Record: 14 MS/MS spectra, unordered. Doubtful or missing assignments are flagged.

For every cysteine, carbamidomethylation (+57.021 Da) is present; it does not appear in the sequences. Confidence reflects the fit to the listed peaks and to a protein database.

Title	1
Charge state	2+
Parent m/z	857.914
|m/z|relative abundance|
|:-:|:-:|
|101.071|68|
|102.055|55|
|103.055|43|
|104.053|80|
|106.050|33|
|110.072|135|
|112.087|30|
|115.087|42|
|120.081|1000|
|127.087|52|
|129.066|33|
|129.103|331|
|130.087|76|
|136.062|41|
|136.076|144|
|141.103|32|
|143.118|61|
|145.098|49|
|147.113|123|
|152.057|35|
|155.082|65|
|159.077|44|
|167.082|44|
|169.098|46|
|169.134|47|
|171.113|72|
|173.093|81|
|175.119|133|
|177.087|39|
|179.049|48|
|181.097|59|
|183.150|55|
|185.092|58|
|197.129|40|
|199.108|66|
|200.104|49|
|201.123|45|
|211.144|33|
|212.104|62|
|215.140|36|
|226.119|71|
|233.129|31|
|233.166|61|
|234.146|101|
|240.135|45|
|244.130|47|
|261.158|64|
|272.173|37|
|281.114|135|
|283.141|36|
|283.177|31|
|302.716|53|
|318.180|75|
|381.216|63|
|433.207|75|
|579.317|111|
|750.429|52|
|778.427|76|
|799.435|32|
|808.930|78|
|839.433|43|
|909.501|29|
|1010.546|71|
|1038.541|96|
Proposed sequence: S[+79.9663]IDRPNIPYPTFSK, 0.90
Modifications: phosphorylation on S1
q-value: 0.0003
Protein match: 5-Methylcytosine G/T mismatch-specific DNA glycosylase (NCU01984, Q7SE76)
Measured neutral mass: 1713.813 Da
Explained peaks:
Imm-R-NH3	112.087
Imm-F	120.081
y1-H2O	129.103
y1-NH3	130.087
Imm-Y	136.076
y1	147.113
y2	234.146
y3	381.216
internal PTFS	433.207
y5	579.317
b7-H3PO4	778.427
precursor-H3PO4++	808.930
y7	839.433
b9-H3PO4	1038.541

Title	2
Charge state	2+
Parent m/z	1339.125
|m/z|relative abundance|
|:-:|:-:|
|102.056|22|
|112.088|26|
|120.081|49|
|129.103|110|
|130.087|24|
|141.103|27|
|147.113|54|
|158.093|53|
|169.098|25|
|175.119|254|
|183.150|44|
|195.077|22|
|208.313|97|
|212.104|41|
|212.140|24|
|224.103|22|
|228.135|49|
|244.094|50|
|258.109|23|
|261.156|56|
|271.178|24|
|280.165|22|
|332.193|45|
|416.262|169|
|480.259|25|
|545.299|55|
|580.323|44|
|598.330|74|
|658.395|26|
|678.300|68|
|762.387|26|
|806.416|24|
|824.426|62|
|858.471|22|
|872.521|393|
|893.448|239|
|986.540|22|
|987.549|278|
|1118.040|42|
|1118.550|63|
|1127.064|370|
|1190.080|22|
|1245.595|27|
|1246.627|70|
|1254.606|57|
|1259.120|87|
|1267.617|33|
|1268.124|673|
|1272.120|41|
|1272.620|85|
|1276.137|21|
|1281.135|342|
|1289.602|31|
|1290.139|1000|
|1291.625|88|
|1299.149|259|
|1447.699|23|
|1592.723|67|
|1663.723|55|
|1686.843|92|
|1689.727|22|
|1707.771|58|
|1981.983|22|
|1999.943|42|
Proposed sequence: VGTS[+79.9663]PRPESPAASNSGDDLTIEQLR, 0.85; or VGTSPRPES[+79.9663]PAASNSGDDLTIEQLR, 0.15
The fragments leave the site open.
Modifications: phosphorylation on S4
Protein match: Actin cytoskeleton-regulatory complex protein pan-1 (pan-1, Q7SAT8)
Measured neutral mass: 2676.235 Da
Explained peaks for the leading candidate:
Imm-E	102.056
Imm-R-NH3	112.088
a2	129.103
internal PA-CO	141.103
y1-NH3	158.093
internal PA	169.098
y1	175.119
internal EQ	258.109
y2-NH3	271.178
y3	416.262
internal PRPE	480.259
y4	545.299
b6-H3PO4	580.323
y5	658.395
b6	678.300
b8-H3PO4	806.416
y7	872.521
b9-H3PO4	893.448
y8	987.549
y21-H2O++	1118.040
y21-NH3++	1118.550
y21++	1127.064
y11	1246.627
y24++	1289.602
precursor-H3PO4++	1290.139
y13	1447.699
b17-H3PO4	1592.723
y16	1686.843
b18-H3PO4	1707.771
y19-H2O	1981.983
y19	1999.943

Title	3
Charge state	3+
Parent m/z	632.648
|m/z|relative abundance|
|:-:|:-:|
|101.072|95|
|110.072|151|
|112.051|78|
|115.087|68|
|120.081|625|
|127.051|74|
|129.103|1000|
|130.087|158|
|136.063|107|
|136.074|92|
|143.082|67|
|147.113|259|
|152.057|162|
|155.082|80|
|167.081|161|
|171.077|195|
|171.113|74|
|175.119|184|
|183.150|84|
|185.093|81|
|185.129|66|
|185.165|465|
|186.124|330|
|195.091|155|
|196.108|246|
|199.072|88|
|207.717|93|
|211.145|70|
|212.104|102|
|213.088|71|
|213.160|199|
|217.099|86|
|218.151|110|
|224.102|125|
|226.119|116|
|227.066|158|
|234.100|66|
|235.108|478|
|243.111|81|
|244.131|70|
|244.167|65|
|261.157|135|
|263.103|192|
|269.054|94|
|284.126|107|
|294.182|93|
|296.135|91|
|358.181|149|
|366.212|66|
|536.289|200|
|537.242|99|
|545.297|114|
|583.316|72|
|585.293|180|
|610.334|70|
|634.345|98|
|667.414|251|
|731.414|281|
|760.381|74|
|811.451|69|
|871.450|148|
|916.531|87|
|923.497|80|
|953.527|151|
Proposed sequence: TS[+79.9663]PNQASTIGKPLM[+15.9949]INK, 0.70; or T[+79.9663]SPNQASTIGKPLM[+15.9949]INK, 0.10
The fragments leave the site open.
Protein match: phenylalanine--tRNA ligase (NCU08888, Q1K6A2)
Measured neutral mass: 1894.922 Da
Explained peaks for the leading candidate:
Imm-Q	101.072
y1-H2O	129.103
y1-NH3	130.087
y1	147.113
b2-H3PO4	171.077
y2-NH3	244.131
y2	261.157
b2	269.054
y6++	366.212
y6-CH4SO	667.414
y6	731.414
y8	916.531

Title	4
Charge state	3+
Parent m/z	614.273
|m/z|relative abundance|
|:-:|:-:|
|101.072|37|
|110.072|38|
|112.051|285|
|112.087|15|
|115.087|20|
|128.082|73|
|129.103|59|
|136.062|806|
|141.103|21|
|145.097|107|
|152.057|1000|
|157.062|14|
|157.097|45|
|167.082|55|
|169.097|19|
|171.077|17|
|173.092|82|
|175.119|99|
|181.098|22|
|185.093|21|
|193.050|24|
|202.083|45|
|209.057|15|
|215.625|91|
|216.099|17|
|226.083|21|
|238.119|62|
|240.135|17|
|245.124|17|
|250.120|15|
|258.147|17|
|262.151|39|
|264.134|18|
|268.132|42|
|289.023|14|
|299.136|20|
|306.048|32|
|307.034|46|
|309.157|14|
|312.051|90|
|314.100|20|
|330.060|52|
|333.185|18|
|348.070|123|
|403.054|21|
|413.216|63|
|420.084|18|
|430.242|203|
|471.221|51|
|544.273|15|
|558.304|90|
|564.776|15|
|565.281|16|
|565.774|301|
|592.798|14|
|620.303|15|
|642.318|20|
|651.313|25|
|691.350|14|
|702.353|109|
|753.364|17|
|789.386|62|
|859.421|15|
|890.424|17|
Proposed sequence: TASQT[+79.9663]PTPSTSSGGAPASR, 0.75; or TAS[+79.9663]QTPTPSTSSGGAPASR, 0.15; or TASQTPT[+79.9663]PSTSSGGAPASR, 0.10
The fragments leave the site open.
Protein match: non-specific serine/threonine protein kinase (stk-10, V5IQP2)
Measured neutral mass: 1839.797 Da
Explained peaks for the leading candidate:
Imm-Q	101.072
Imm-R-NH3	112.087
a2	145.097
b2	173.092
y1	175.119
internal SGG	202.083
y4++	215.625
internal APA	240.135
y2-NH3	245.124
y2	262.151
y3	333.185
y4-NH3	413.216
y4	430.242
b5-H3PO4	471.221
y6	558.304
y8	702.353
y9	789.386
y10	890.424

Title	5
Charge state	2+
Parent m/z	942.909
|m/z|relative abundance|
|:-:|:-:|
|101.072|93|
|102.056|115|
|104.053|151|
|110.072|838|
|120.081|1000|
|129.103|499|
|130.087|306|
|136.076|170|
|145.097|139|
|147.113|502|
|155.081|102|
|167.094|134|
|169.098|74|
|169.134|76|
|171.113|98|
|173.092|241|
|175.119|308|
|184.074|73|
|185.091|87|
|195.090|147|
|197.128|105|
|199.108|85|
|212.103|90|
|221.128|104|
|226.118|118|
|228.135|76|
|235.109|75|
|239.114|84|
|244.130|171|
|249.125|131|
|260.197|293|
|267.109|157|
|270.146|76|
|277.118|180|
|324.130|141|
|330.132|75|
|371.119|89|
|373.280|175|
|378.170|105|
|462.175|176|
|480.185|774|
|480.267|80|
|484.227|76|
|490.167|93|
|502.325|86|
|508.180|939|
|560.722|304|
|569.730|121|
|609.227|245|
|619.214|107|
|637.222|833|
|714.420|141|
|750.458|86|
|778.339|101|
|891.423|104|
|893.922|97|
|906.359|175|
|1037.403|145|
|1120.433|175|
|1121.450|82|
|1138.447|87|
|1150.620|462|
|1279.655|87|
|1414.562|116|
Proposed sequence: [+42.0106]-S[+79.9663]SDGHEPTAMTFELLK, 0.90; or [+42.0106]-SS[+79.9663]DGHEPTAMTFELLK, 0.05
The fragments leave the site open.
Modifications: acetylation on the N-terminus and phosphorylation on S1
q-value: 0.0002
Protein match: Queuine tRNA-ribosyltransferase accessory subunit 2 (NCU04654, Q1K6G1)
Measured neutral mass: 1883.803 Da
Explained peaks for the leading candidate:
Imm-E	102.056
Imm-M	104.053
Imm-H	110.072
Imm-F	120.081
y1-H2O	129.103
y1-NH3	130.087
internal TA-CO	145.097
y1	147.113
internal TA-H2O	155.081
internal GH-CO	167.094
internal PT-CO	171.113
internal TA	173.092
internal GH	195.090
internal PT	199.108
internal TF-CO	221.128
internal HE-CO	239.114
internal TF	249.125
y2	260.197
internal HE	267.109
internal PTA	270.146
internal FE	277.118
internal GHE	324.130
b4-H3PO4	371.119
y3	373.280
y4	502.325
b5-H3PO4	508.180
b11-H3PO4++	569.730
b6-H3PO4	637.222
precursor-H3PO4++	893.922
b9-H3PO4	906.359
b10-H3PO4	1037.403
b11-H3PO4	1138.447
y10	1150.620
y11	1279.655
b13-H3PO4	1414.562

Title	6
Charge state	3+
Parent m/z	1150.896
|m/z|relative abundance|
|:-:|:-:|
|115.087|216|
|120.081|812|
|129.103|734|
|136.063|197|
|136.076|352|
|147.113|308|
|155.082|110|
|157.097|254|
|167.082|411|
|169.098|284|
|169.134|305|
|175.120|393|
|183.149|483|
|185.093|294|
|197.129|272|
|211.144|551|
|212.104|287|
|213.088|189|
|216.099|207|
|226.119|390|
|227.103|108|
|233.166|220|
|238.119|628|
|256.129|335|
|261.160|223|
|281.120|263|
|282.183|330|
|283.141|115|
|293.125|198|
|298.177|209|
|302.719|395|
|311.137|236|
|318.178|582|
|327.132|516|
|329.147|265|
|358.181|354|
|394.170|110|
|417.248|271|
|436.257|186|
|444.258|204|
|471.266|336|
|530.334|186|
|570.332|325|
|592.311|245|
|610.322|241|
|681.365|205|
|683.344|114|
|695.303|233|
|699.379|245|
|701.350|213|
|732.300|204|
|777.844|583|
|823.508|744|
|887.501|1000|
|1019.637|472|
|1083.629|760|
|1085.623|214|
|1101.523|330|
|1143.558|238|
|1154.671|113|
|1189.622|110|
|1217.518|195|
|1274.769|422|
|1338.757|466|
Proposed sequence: VKESTSS[+79.9663]PSAYPGSSPLAATNPSAPVPIM[+15.9949]LVGNK, 0.45; or VKESTS[+79.9663]SPSAYPGSSPLAATNPSAPVPIM[+15.9949]LVGNK, 0.10; or VKES[+79.9663]TSSPSAYPGSSPLAATNPSAPVPIM[+15.9949]LVGNK, 0.10; or VKESTSSPS[+79.9663]AYPGSSPLAATNPSAPVPIM[+15.9949]LVGNK, 0.05
The fragments leave the site open.
Measured neutral mass: 3449.666 Da
Explained peaks for the leading candidate:
y1-H2O	129.103
Imm-Y	136.076
y1	147.113
b2-NH3	211.144
internal PSA-H2O	238.119
internal PSA	256.129
y2	261.160
internal PLA	282.183
internal SPL	298.177
y3	318.178
internal PGSS	329.147
internal PIM[+15.9949]	358.181
y4	417.248
y8++	444.258
internal PIM[+15.9949]L	471.266
y5	530.334
internal PIM[+15.9949]LV	570.332
b7-H3PO4	701.350
y8-CH4SO	823.508
y8	887.501
y10-CH4SO	1019.637
y10	1083.629
y11	1154.671
b11	1217.518
y13	1338.757

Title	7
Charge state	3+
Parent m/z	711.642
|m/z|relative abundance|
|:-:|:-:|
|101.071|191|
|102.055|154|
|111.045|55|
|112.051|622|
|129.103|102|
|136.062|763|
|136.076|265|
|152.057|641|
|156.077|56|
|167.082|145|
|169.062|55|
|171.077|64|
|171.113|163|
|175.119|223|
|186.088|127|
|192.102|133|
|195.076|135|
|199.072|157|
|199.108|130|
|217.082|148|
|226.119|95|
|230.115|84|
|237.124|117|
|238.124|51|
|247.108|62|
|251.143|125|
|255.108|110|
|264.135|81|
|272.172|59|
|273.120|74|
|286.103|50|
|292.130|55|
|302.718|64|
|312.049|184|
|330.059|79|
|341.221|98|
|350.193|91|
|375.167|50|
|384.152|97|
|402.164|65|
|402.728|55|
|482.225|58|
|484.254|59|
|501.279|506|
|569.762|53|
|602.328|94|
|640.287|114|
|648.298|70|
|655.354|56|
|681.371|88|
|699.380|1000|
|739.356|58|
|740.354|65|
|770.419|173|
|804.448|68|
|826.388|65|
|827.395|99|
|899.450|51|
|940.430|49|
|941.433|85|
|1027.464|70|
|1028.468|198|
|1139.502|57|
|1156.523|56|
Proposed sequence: ANSEPS[+79.9663]PPATDSEAPTPQTR, 0.45; or ANSEPSPPATDS[+79.9663]EAPTPQTR, 0.25; or ANSEPSPPAT[+79.9663]DSEAPTPQTR, 0.20
The fragments leave the site open.
Protein match: Proteophosphoglycan 5 (NCU06223, Q7SBT2)
Measured neutral mass: 2131.904 Da
Explained peaks for the leading candidate:
Imm-Q	101.071
Imm-E	102.055
b2-NH3	169.062
y1	175.119
b2	186.088
y4++	251.143
b3-H2O	255.108
b3	273.120
y6++	350.193
b4-H2O	384.152
b4	402.164
internal PPATD	482.225
y4-NH3	484.254
y4	501.279
y5	602.328
y6-H2O	681.371
y6	699.380
y7	770.419
y8	899.450

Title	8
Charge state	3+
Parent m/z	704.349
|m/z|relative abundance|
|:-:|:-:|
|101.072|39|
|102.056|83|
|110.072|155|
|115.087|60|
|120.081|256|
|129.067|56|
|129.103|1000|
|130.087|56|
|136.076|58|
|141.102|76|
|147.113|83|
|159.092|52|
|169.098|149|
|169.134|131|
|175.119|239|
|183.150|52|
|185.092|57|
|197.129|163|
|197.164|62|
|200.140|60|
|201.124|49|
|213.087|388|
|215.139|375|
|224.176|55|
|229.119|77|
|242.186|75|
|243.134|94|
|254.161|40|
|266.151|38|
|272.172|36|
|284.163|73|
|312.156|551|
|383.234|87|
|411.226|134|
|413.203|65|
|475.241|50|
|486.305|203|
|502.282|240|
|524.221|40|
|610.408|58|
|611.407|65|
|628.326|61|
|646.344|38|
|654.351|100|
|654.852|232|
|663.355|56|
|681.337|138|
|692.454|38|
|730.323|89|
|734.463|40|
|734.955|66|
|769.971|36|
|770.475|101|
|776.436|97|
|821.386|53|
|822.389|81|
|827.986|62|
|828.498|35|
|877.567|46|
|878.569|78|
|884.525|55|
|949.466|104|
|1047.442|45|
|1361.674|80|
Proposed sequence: KLPDVVPVSEPSHGS[+79.9663]PMVR, 0.65; or KLPDVVPVSEPS[+79.9663]HGSPMVR, 0.25
The fragments leave the site open.
Protein match: Zn(2)-C6 fungal-type domain-containing protein (NCU04663, Q7S3B2)
Measured neutral mass: 2110.025 Da
Explained peaks for the leading candidate:
Imm-E	102.056
Imm-H	110.072
y1	175.119
b2-H2O	224.176
b2	242.186
y9-H3PO4++	475.241
y4	502.282
y9++	524.221
y6-H3PO4	628.326
y13-H3PO4++	681.337
y13++	730.323
y9-H3PO4	949.466
y9	1047.442
y13-H3PO4	1361.674

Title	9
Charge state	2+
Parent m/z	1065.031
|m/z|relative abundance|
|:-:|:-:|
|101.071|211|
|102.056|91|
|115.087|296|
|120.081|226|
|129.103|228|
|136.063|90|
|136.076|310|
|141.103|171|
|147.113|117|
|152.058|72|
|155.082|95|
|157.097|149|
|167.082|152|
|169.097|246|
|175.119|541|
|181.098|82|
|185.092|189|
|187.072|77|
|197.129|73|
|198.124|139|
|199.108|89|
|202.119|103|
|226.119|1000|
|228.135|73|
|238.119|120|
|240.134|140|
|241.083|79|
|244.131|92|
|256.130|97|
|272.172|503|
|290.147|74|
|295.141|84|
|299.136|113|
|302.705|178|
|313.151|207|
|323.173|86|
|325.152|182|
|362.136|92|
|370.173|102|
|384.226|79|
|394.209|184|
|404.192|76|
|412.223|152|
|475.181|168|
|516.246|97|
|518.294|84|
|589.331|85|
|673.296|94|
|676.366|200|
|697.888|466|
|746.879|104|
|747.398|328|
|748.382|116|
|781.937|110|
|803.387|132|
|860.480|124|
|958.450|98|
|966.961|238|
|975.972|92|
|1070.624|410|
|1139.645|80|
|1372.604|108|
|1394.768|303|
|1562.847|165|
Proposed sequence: GVSPQPAPSAS[+79.9663]PLLASATIER, 0.90; or GVSPQPAPS[+79.9663]ASPLLASATIER, 0.10
The fragments leave the site open.
Modifications: phosphorylation on S11
Protein match: LIM zinc-binding domain-containing protein (NCU06668, Q1K6Y8)
Measured neutral mass: 2128.047 Da
Explained peaks for the leading candidate:
Imm-Q	101.071
Imm-E	102.056
a2	129.103
internal PA-CO	141.103
b2	157.097
internal SP-H2O	167.082
internal PA	169.097
y1	175.119
internal SP	185.092
b3-H2O	226.119
internal APS-H2O	238.119
b3	244.131
internal APS	256.130
internal SPQ-H2O	295.141
internal SPQ	313.151
b4-H2O	323.173
internal PQPA	394.209
internal VSPQ	412.223
y4	518.294
y5	589.331
y6	676.366
y14-H3PO4++	697.888
y14++	746.879
y7	747.398
y16-H3PO4++	781.937
y8	860.480
y10	1070.624
y11-H3PO4	1139.645
y14-H3PO4	1394.768
y16-H3PO4	1562.847

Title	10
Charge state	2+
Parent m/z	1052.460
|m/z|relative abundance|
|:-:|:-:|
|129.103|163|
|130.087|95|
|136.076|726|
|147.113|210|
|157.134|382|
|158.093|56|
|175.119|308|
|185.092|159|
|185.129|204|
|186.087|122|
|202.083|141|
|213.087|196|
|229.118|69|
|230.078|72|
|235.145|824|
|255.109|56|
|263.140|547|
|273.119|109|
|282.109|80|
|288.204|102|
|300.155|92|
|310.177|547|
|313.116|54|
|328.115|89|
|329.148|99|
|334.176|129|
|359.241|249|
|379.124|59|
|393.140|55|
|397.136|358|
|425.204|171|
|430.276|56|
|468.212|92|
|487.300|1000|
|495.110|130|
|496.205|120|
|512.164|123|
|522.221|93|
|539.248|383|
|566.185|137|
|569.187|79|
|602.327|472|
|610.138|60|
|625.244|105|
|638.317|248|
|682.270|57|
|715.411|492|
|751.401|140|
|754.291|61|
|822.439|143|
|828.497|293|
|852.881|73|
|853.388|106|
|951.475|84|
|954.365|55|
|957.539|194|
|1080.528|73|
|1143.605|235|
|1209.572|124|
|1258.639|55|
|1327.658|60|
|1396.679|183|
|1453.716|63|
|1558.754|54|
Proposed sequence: YVANSGSS[+79.9663]DGEEIIDGAALR, 0.65; or YVANSGS[+79.9663]SDGEEIIDGAALR, 0.15; or YVANS[+79.9663]GSSDGEEIIDGAALR, 0.15
The fragments leave the site open.
Protein match: MFS transporter (NCU04656, Q1K6F9)
Measured neutral mass: 2102.905 Da
Explained peaks for the leading candidate:
Imm-Y	136.076
internal AL-CO	157.134
y1-NH3	158.093
y1	175.119
internal AL	185.129
internal AN	186.087
internal NS	202.083
internal ID	229.118
a2	235.145
internal ANS-H2O	255.109
b2	263.140
internal ANS	273.119
y2	288.204
b3	334.176
y3	359.241
y4	430.276
y5	487.300
y6	602.327
y7	715.411
y8	828.497
y9	957.539
y11	1143.605
y12	1258.639
y13-H3PO4	1327.658

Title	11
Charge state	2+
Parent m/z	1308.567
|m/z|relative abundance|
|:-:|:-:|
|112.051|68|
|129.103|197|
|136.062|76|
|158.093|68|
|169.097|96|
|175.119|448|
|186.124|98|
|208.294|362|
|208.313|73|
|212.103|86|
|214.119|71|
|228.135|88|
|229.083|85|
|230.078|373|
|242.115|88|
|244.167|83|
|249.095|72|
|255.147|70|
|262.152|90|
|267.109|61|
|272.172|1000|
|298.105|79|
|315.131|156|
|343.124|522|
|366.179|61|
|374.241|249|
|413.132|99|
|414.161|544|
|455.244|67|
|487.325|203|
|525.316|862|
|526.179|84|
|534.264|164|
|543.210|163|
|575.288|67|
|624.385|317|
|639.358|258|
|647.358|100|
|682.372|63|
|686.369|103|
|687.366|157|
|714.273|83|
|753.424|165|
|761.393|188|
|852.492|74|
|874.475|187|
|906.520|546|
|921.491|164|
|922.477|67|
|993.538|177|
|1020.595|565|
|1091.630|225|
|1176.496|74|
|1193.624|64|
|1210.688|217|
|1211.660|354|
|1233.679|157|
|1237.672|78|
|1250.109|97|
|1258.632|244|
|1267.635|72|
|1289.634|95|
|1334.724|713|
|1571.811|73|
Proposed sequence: TSAAT[+79.9663]M[+15.9949]SSNPGT[+79.9663]PPFSPGLNPGVPR, 0.15; or TSAATM[+15.9949]SS[+79.9663]NPGT[+79.9663]PPFSPGLNPGVPR, 0.15; or T[+79.9663]SAATM[+15.9949]SSNPGT[+79.9663]PPFSPGLNPGVPR, 0.10; or TS[+79.9663]AATM[+15.9949]SSNPGT[+79.9663]PPFSPGLNPGVPR, 0.10
The fragments leave the site open.
Measured neutral mass: 2615.119 Da
Explained peaks for the leading candidate:
y1-NH3	158.093
y1	175.119
b3-H2O	242.115
y2-NH3	255.147
y2	272.172
y5	525.316
y6	639.358
y9	906.520
y12	1237.672
y13	1334.724

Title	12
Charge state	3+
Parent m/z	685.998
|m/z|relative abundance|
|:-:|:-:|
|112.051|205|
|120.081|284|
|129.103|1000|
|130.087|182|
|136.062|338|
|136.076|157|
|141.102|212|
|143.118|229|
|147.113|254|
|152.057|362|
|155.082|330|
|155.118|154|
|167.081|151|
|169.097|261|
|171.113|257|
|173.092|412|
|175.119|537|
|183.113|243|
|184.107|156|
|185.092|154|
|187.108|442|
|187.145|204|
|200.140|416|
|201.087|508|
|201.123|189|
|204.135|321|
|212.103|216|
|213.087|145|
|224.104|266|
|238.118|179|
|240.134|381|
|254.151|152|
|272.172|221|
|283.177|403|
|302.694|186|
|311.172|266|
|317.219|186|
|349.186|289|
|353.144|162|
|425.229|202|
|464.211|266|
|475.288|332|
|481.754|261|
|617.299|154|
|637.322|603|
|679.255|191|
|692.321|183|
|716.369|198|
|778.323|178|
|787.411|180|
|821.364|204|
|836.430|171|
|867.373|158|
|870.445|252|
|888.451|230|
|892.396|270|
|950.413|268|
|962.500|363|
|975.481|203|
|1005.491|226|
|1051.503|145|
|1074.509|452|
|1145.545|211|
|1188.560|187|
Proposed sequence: RNTASSVAT[+79.9663]LSSNPDGTLGK, 0.55; or RNT[+79.9663]ASSVATLSSNPDGTLGK, 0.25; or RNTAS[+79.9663]SVATLSSNPDGTLGK, 0.10
The fragments leave the site open.
Protein match: GTPase-activating protein GYP5 (NCU08499, Q7RUP0)
Measured neutral mass: 2054.972 Da
Explained peaks for the leading candidate:
y1-H2O	129.103
y1-NH3	130.087
y1	147.113
y2-NH3	187.108
y4-NH3++	201.123
y2	204.135
y3	317.219
b4-H2O	425.229
y5	475.288
b6	617.299
b7	716.369
b8	787.411
b9-H3PO4	870.445
y9	888.451
b9-H2O	950.413
y10	975.481

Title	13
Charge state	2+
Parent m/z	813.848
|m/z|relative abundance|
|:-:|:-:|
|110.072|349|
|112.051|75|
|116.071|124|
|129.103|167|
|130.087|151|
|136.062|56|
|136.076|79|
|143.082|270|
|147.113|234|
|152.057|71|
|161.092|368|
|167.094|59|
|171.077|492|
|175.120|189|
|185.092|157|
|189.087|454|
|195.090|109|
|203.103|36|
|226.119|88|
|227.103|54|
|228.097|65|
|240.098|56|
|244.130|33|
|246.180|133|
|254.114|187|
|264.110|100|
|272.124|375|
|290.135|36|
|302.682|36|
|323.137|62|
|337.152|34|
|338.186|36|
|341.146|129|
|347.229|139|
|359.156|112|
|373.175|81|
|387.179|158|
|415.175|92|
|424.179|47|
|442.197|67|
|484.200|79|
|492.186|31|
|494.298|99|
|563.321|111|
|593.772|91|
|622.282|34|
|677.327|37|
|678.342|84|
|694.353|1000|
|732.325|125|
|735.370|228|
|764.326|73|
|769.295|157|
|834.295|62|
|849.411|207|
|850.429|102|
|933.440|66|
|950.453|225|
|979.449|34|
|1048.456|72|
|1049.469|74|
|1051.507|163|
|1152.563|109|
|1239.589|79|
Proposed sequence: TSTSTTTNGDS[+79.9663]FTVK, 0.99
Modifications: phosphorylation on S11
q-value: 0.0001
Protein match: Probable pyridoxal 5'-phosphate synthase subunit pdx-1 (pdx-1, Q9C1K6)
Measured neutral mass: 1625.681 Da
Explained peaks:
y1-H2O	129.103
y1-NH3	130.087
y1	147.113
a2	161.092
b2-H2O	171.077
internal TT-H2O	185.092
b2	189.087
internal TT	203.103
y2	246.180
b3-H2O	272.124
b3	290.135
y3	347.229
b4-H2O	359.156
y4	494.298
y5-H3PO4	563.321
y6-H3PO4	678.342
y7-H3PO4	735.370
y8-H3PO4	849.411
y9-H3PO4	950.453
y10-H3PO4	1051.507
y11-H3PO4	1152.563
y12-H3PO4	1239.589

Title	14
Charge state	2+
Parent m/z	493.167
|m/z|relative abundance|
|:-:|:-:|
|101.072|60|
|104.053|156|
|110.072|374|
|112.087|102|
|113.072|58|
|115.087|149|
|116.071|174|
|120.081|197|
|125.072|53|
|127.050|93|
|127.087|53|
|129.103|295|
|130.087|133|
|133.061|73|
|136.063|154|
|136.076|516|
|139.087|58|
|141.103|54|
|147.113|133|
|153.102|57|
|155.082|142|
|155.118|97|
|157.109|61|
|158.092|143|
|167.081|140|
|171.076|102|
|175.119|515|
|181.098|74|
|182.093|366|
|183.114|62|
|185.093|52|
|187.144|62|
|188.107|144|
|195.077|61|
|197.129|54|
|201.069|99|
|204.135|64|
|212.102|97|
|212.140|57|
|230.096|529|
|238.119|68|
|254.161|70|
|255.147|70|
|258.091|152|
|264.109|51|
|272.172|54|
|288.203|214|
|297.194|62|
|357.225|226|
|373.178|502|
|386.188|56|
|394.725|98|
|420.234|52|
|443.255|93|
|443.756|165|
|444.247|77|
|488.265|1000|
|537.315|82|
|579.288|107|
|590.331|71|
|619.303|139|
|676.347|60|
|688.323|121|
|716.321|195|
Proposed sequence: TS[+79.9663]MMS[+79.9663]LR, 0.65; or T[+79.9663]SMMS[+79.9663]LR, 0.35
The fragments leave the site open.
Protein match: Vacuolar aspartyl aminopeptidase Lap4 (NCU04192, Q1K7D9)
Measured neutral mass: 984.319 Da
Explained peaks for the leading candidate:
Imm-M	104.053
Imm-R-NH3	112.087
y1-H2O	157.109
y1-NH3	158.092
b2-H3PO4	171.076
y1	175.119
y2	288.203
y3-H3PO4	357.225
y4-H3PO4	488.265
y5-H3PO4	619.303

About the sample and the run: The sample was sourced from Neurospora crassa. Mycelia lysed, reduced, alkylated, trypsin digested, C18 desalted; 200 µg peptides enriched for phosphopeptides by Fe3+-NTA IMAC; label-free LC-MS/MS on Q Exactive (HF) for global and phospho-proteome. Proteins were digested with trypsin.